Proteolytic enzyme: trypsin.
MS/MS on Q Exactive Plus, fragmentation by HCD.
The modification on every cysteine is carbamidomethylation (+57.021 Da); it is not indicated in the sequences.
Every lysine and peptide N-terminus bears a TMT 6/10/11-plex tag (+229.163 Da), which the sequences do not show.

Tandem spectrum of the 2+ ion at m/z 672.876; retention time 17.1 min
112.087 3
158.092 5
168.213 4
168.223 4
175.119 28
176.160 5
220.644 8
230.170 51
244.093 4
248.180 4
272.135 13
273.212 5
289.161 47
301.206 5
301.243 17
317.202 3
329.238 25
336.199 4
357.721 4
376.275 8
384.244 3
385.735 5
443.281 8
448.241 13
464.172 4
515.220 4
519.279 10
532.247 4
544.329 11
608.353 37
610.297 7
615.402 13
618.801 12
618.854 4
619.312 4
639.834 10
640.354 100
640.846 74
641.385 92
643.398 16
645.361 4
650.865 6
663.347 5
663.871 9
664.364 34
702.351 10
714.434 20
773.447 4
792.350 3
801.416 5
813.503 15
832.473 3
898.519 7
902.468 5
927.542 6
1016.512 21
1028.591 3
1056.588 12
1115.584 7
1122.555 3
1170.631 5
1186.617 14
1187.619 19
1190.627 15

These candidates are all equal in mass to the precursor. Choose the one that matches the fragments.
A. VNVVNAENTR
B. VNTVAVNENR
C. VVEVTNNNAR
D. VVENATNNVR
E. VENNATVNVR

Choice B, VNTVAVNENR. Tally of matched b and y ions: 6 for A, 16 for B, 4 for C, 4 for D and 4 for E.

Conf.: 99%
Ions assigned: cleaved tag 230.170 | y2 289.161 | prec-17^2 664.364 | y1 175.119 | b1 329.238 | y9 1016.512 | b5 714.434 | a1 301.243 | b4 643.398 | b6 813.503 | a4 615.402 | y2-17 272.135 | b8 1056.588 | b3 544.329 | y6 702.351 | prec-18^2 663.871 | b2 443.281 | b7 927.542 | y8 902.468 | y7 801.416 | b9 1170.631 | y1-17 158.092 | y4 532.247 | y4-17 515.220 | imm R-17 112.087 | a8 1028.591